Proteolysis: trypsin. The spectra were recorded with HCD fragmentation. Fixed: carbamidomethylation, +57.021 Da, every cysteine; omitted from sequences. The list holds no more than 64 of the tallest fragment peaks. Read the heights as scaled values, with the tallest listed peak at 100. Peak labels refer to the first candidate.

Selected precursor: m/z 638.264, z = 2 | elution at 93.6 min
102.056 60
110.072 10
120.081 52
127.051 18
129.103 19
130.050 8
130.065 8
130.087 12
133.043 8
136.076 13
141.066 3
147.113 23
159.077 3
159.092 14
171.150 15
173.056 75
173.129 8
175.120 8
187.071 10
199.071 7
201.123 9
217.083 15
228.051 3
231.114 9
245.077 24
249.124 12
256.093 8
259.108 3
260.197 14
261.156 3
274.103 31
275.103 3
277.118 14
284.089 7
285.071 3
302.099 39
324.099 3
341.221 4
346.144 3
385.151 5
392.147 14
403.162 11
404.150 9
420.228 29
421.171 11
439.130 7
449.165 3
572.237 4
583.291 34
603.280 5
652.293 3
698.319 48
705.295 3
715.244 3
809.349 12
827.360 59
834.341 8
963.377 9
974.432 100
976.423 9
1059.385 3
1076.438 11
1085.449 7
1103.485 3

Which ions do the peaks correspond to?
974.43 y7 | 173.06 b2 | 102.06 imm(E) | 827.36 y6 | 120.08 imm(F) | 698.32 y5 | 302.10 b3 | 583.29 y4 | 274.10 a3 | 420.23 y3 | 245.08 int(N(deam)E) | 147.11 y1 | 129.10 y1-H2O | 217.08 int(N(deam)E-CO) | 392.15 int(N(deam)EF) | 260.20 y2 | 277.12 int(EF) | 136.08 imm(Y) | 249.12 int(EF-CO) | 130.09 y1-NH3 | 809.35 y6-H2O | 421.17 a4 | 133.04 imm(C(cam)) | 284.09 b3-H2O | 439.13 int(DYC) | 449.17 b4 | 285.07 b3-NH3 | 324.10 int(YC) | 259.11 int(EF-H2O)

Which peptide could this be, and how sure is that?
1. GN(deam)EFEDYCLK (99%)

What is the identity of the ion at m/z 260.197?
The peak at m/z 260.197 comes from y2, that is, the last 2 residues (LK), charge 1+.

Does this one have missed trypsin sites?
No, none.

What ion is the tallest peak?
m/z 974.432 is due to y7, that is, the last 7 residues (FEDYCLK), charge 1+.